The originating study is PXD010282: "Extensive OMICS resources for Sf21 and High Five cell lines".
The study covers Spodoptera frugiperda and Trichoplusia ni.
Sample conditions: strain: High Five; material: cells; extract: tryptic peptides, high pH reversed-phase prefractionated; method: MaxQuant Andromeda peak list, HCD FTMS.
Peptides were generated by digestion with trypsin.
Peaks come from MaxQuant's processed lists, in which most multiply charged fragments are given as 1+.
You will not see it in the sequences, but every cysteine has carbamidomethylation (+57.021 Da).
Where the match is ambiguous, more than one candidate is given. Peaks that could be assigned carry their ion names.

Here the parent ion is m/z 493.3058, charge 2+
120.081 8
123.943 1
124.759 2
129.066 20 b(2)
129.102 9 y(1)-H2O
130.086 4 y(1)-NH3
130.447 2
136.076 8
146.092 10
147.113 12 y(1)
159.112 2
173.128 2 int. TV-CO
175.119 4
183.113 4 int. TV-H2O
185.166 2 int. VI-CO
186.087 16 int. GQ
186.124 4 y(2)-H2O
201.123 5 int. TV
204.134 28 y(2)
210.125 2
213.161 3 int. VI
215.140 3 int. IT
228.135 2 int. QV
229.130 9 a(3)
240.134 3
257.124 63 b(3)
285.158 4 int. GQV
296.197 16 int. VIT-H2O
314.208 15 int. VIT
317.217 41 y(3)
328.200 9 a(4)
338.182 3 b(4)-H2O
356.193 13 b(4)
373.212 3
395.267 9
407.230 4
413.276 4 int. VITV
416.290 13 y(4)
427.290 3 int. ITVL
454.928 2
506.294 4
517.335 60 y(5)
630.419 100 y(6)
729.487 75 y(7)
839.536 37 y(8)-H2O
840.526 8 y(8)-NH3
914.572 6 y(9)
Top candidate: AGQVITVLGK (0.99)
Precursor error: +0.3 ppm
Share of listed intensity explained: 90%
Bond coverage: 9 of 9
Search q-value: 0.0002
Protein's organism: Trichoplusia ni
Neutral mass: 984.597 Da
Order not fixed by the main ion series: none